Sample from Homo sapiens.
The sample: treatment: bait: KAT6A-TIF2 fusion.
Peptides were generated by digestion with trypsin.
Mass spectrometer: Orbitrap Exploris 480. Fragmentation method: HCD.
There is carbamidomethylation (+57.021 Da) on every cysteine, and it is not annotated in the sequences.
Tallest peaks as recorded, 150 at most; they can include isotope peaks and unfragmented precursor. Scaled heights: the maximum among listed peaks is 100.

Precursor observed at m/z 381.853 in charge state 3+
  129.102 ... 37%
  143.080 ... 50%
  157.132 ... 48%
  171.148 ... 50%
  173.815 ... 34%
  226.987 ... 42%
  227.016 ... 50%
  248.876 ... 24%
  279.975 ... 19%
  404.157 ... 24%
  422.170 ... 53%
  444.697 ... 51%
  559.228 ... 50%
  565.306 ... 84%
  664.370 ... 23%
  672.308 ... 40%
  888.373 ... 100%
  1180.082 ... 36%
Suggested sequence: AALSELHCDK - very high, 99%
PTMs: only the fixed ones | Molecular formula: C47H78N14O17S | Theoretical neutral mass: 1142.5390 Da | Share of listed intensity explained: 50% | Bonds covered: 5 of 9 | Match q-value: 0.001 | Source protein: Hemoglobin subunit beta (HBB, P02070) | Protein's organism: Bos taurus | Termini: one end was not made by the enzyme | Residues the ladder does not order: S4-E5, C8-K10
Assignments: 422.170 y3, 559.228 y4, 672.308 y5, 888.373 y7, 444.697 y7++, 143.080 b2, 129.102 y1-H2O, 404.157 y3-H2O